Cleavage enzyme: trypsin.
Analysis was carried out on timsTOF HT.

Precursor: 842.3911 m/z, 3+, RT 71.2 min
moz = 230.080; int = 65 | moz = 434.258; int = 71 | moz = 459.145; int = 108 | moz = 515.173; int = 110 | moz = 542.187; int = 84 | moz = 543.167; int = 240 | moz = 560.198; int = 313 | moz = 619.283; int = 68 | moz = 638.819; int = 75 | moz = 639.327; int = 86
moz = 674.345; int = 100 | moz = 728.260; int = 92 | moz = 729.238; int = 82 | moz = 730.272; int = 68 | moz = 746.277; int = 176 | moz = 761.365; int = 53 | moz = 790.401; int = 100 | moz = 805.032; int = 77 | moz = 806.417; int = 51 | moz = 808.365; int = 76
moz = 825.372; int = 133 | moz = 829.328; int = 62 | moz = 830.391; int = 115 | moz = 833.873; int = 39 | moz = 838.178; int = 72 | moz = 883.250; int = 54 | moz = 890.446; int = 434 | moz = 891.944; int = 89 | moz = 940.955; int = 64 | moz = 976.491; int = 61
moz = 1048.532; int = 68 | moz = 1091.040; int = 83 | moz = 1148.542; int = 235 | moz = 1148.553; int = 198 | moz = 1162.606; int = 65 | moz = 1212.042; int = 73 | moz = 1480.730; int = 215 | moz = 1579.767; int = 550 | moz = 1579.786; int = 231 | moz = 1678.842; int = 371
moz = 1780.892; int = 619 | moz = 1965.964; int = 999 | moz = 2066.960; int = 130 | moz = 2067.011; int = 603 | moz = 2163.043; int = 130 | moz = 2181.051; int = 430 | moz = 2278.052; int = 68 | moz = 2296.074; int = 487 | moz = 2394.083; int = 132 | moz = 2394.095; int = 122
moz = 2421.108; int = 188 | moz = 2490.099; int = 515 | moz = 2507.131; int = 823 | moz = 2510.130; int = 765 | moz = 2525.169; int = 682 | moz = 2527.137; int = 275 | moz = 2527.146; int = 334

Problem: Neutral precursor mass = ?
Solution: 2524.151 Da, from (m/z − 1.00728) × 3.

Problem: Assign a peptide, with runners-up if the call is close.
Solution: NDDNTWTVTMADLANGDKETSVK (prob. 0.99)

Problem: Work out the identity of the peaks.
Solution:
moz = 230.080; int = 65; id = b2 | moz = 434.258; int = 71; id = y4 | moz = 459.145; int = 108; id = b4 | moz = 515.173; int = 110; id = none | moz = 542.187; int = 84; id = b5-H2O | moz = 543.167; int = 240; id = b5-NH3 | moz = 560.198; int = 313; id = b5 | moz = 619.283; int = 68; id = none | moz = 638.819; int = 75; id = y12 2+ | moz = 639.327; int = 86; id = y12 2+ 13C
moz = 674.345; int = 100; id = y13 2+ | moz = 728.260; int = 92; id = b6-H2O | moz = 729.238; int = 82; id = b6-NH3 | moz = 730.272; int = 68; id = none | moz = 746.277; int = 176; id = b6 | moz = 761.365; int = 53; id = none | moz = 790.401; int = 100; id = y15 2+ | moz = 805.032; int = 77; id = none | moz = 806.417; int = 51; id = y7 | moz = 808.365; int = 76; id = none
moz = 825.372; int = 133; id = none | moz = 829.328; int = 62; id = none | moz = 830.391; int = 115; id = none | moz = 833.873; int = 39; id = none | moz = 838.178; int = 72; id = none | moz = 883.250; int = 54; id = none | moz = 890.446; int = 434; id = y17 2+ | moz = 891.944; int = 89; id = none | moz = 940.955; int = 64; id = none | moz = 976.491; int = 61; id = none
moz = 1048.532; int = 68; id = y10 | moz = 1091.040; int = 83; id = y20 2+ | moz = 1148.542; int = 235; id = y21 2+ | moz = 1148.553; int = 198; id = none | moz = 1162.606; int = 65; id = none | moz = 1212.042; int = 73; id = none | moz = 1480.730; int = 215; id = none | moz = 1579.767; int = 550; id = y15 | moz = 1579.786; int = 231; id = none | moz = 1678.842; int = 371; id = y16
moz = 1780.892; int = 619; id = none | moz = 1965.964; int = 999; id = y18 | moz = 2066.960; int = 130; id = none | moz = 2067.011; int = 603; id = y19 | moz = 2163.043; int = 130; id = y20-H2O | moz = 2181.051; int = 430; id = y20 | moz = 2278.052; int = 68; id = y21-H2O | moz = 2296.074; int = 487; id = y21 | moz = 2394.083; int = 132; id = y22-NH3 | moz = 2394.095; int = 122; id = none
moz = 2421.108; int = 188; id = none | moz = 2490.099; int = 515; id = none | moz = 2507.131; int = 823; id = none | moz = 2510.130; int = 765; id = none | moz = 2525.169; int = 682; id = precursor | moz = 2527.137; int = 275; id = none | moz = 2527.146; int = 334; id = none

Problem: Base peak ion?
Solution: m/z 1965.964 is labelled y18, which refers to the last 18 residues (WTVTMADLANGDKETSVK), charge 1+.